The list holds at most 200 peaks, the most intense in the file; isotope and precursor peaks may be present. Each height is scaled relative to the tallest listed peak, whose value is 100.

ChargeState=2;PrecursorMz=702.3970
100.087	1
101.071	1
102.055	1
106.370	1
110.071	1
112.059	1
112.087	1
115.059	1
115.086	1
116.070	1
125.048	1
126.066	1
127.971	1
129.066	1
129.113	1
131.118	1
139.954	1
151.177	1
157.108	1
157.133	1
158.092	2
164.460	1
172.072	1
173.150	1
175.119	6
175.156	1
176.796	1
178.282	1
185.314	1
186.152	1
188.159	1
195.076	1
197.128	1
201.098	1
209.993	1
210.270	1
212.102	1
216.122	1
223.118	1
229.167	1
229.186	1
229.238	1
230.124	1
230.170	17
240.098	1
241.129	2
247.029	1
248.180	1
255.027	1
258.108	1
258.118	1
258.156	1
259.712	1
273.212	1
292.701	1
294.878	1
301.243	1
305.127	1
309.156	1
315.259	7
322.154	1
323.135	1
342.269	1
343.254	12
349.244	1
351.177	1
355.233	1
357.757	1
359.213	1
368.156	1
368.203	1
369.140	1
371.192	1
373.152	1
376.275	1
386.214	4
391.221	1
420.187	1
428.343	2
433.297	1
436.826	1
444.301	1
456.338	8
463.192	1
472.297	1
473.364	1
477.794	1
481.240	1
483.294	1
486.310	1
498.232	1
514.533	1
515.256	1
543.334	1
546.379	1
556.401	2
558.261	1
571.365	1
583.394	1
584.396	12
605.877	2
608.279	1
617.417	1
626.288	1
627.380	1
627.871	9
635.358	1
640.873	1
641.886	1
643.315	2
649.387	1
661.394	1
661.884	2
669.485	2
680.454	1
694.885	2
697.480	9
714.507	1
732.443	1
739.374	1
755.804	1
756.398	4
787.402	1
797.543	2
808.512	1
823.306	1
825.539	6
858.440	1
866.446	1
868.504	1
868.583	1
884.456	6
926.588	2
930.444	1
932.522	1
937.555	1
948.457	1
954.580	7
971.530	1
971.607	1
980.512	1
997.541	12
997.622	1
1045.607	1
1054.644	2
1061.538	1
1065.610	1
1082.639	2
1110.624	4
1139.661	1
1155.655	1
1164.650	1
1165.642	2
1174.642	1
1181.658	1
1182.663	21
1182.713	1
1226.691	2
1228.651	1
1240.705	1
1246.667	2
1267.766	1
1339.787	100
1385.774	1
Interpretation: [TMT6plex]-LLQLQEQM[Oxidation]R
P(correct): 99%
Other possibilities: n/a
PTMs: a TMT 6/10/11-plex tag on the N-terminus and oxidation on M8 | Calculated mass: 1402.7805 Da | Intensity explained: 40% | Backbone bonds with an ion: 8 of 8 | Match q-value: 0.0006 | Neutral mass: 1402.779 Da | Stretches of unproven order: none
Peak assignments:
101.07 imm. Q
102.06 imm. E
112.09 imm. R-NH3
129.11 imm. R
157.11 y1-H2O+
158.09 y1-NH3+
175.12 y1+
230.17 tag ion
258.16 y2-CH4SO+
305.13 y2-NH3+
315.26 a1+
322.15 y2+
343.25 b1+
355.23 LQL internal
371.19 LQE internal
386.21 y3-CH4SO+
428.34 a2+
456.34 b2+
483.29 LQLQ internal
515.26 y4-CH4SO+
556.40 a3+
584.40 b3+
643.32 y5-CH4SO+
669.49 a4+
680.45 b4-NH3+
697.48 b4+
756.40 y6-CH4SO+
797.54 a5+
808.51 b5-NH3+
825.54 b5+
884.46 y7-CH4SO+
926.59 a6+
930.44 y7-H2O+
937.56 b6-NH3+
948.46 y7+
954.58 b6+
997.54 y8-CH4SO+
1054.64 a7+
1061.54 y8+
1065.61 b7-NH3+
1082.64 b7+

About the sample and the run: The biological material was derived from Mus musculus. Digestion was done with trypsin. The spectra were recorded on Orbitrap Fusion Lumos.